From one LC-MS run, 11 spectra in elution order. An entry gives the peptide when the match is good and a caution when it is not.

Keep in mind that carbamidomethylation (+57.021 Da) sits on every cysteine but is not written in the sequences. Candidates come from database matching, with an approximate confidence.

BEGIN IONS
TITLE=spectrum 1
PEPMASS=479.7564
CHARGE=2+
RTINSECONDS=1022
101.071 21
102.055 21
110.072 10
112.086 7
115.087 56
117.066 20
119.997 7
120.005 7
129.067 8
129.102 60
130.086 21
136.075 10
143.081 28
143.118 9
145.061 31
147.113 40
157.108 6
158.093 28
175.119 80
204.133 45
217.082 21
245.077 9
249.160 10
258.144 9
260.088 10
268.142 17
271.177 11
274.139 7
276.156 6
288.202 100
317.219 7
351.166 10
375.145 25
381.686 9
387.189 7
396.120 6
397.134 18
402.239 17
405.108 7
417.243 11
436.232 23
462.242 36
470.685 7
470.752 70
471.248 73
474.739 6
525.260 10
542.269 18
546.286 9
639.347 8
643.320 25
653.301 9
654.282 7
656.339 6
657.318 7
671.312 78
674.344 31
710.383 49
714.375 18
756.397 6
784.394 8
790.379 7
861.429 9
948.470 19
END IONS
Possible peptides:
#1 QRQEELR - 0.90
PTMs: none | Error: -1.0 ppm
Fragment matches:
101.071 a1
102.055 imm. E
112.086 imm. R-NH3
157.108 y1-H2O
158.093 y1-NH3
175.119 y1
268.142 b2-NH3
271.177 y2-NH3
288.202 y2
417.243 y3
470.752 prec-H2O²⁺
471.248 prec-NH3²⁺
542.269 b4
546.286 y4
653.301 b5-H2O
654.282 b5-NH3
656.339 y5-H2O
657.318 y5-NH3
671.312 b5
674.344 y5
756.397 a6
784.394 b6

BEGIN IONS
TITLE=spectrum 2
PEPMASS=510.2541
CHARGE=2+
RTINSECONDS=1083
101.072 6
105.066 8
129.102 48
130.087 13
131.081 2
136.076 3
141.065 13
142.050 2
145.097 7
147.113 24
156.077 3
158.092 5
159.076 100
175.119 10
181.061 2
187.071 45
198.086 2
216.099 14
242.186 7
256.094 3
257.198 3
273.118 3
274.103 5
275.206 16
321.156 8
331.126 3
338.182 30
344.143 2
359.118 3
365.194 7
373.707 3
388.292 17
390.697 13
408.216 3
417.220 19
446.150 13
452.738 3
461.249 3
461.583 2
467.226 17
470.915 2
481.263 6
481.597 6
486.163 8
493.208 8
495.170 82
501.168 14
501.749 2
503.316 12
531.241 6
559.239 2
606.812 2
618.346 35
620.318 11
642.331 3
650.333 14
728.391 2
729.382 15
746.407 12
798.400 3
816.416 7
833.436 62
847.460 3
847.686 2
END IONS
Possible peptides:
#1 DASQDDLKK - 0.99
PTMs: none | Error: +0.5 ppm
Fragment matches:
101.072 imm. Q
129.102 y1-H2O
130.087 y1-NH3
147.113 y1
159.076 a2
187.071 b2
198.086 internal-SQ-H2O
216.099 internal-SQ
242.186 internal-LK
256.094 b3-H2O
257.198 y2-H2O
274.103 b3
275.206 y2
331.126 internal-SQD
344.143 internal-DDL
359.118 internal-QDD
365.194 y6-NH3²⁺
373.707 y6²⁺
388.292 y3
408.216 y7-H2O²⁺
417.220 y7²⁺
446.150 internal-SQDD
452.738 y8²⁺
501.749 prec-NH3²⁺
503.316 y4
618.346 y5
728.391 y6-H2O
729.382 y6-NH3
746.407 y6
816.416 y7-NH3
833.436 y7

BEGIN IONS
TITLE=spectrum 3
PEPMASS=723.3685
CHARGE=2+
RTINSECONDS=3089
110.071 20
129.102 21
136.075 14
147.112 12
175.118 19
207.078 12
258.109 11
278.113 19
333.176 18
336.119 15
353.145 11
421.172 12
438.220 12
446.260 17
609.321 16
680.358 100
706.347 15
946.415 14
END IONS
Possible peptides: not identified

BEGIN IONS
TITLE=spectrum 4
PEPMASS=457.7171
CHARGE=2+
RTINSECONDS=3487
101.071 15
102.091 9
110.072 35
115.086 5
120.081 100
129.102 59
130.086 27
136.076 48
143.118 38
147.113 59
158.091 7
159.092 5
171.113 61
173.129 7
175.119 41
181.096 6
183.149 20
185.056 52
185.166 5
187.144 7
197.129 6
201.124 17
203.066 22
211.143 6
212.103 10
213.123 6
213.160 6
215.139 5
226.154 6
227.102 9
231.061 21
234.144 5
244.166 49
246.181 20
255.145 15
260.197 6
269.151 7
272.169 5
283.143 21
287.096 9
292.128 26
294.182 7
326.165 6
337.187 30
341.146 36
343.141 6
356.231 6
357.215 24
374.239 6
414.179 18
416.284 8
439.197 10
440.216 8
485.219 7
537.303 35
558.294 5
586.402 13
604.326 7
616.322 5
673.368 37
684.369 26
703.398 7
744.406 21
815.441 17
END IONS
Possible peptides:
#1 DDFYQVK - 0.90
PTMs: none | Error: +1.6 ppm
Fragment matches:
101.071 imm. Q
120.081 imm. F
129.102 y1-H2O
130.086 y1-NH3
136.076 imm. Y
147.113 y1
203.066 a2
231.061 b2
246.181 y2
269.151 y4²⁺
356.231 y3-H2O
357.215 y3-NH3
374.239 y3
439.197 internal-FYQ
537.303 y4
684.369 y5

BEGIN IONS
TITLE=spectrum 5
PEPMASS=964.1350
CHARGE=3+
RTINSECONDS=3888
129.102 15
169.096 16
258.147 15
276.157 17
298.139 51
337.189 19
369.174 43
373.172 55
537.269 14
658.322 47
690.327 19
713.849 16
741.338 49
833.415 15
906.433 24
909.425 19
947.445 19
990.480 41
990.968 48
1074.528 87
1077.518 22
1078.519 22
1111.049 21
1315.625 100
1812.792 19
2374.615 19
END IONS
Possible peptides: unidentified

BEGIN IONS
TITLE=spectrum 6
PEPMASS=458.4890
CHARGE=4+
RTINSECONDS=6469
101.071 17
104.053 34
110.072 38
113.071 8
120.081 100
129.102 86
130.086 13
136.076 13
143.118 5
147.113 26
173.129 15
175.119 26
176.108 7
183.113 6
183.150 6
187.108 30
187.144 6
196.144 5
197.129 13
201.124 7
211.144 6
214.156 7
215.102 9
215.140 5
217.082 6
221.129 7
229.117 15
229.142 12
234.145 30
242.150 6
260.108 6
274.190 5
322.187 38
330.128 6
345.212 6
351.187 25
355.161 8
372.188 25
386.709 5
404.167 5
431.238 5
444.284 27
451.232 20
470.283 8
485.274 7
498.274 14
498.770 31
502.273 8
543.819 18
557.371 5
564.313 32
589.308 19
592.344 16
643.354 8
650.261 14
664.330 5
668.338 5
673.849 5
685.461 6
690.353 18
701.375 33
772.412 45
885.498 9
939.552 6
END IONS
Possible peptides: no peptide assigned

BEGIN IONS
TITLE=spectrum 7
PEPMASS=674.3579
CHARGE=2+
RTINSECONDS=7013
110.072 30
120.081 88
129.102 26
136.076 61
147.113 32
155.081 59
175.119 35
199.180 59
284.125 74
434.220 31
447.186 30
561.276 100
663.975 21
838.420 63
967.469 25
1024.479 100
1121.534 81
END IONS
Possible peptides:
#1 LLPGEYIQMAGR - 0.98
PTMs: none | Error: -0.3 ppm
Fragment matches:
136.076 imm. Y
155.081 internal-PG
175.119 y1
199.180 a2
284.125 internal-PGE
434.220 y4
447.186 internal-PGEY
561.276 y10²⁺
838.420 y7
967.469 y8
1024.479 y9
1121.534 y10

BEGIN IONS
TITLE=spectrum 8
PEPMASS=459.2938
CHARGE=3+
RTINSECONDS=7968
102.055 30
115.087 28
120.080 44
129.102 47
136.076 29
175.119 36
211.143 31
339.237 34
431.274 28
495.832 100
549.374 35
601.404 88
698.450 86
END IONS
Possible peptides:
#1 KPLPLEPSLLLR - 0.90
PTMs: none | Error: -0.2 ppm
Fragment matches:
102.055 imm. E
175.119 y1
211.143 internal-PL
339.237 b3
549.374 b5
601.404 y5
698.450 y6

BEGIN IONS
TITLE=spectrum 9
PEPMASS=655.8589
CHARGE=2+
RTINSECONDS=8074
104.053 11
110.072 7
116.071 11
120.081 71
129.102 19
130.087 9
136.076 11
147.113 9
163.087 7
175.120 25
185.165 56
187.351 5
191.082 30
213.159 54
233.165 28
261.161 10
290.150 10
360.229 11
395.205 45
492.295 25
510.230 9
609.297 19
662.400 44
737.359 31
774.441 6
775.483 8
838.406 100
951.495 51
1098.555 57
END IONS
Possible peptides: unidentified

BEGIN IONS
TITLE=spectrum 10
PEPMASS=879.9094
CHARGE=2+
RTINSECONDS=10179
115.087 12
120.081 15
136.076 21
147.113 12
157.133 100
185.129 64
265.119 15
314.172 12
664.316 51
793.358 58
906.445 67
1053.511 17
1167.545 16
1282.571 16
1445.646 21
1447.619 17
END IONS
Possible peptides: unidentified

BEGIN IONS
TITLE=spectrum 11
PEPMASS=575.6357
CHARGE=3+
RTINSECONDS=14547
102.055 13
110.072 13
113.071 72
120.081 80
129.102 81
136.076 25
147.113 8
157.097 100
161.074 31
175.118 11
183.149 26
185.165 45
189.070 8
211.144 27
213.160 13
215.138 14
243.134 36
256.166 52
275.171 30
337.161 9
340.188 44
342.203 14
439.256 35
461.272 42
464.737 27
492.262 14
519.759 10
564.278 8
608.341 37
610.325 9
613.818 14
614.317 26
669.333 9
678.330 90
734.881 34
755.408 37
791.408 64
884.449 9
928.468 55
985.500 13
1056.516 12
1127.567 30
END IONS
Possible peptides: no reliable match

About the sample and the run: enzyme=trypsin. Spectra from Q Exactive.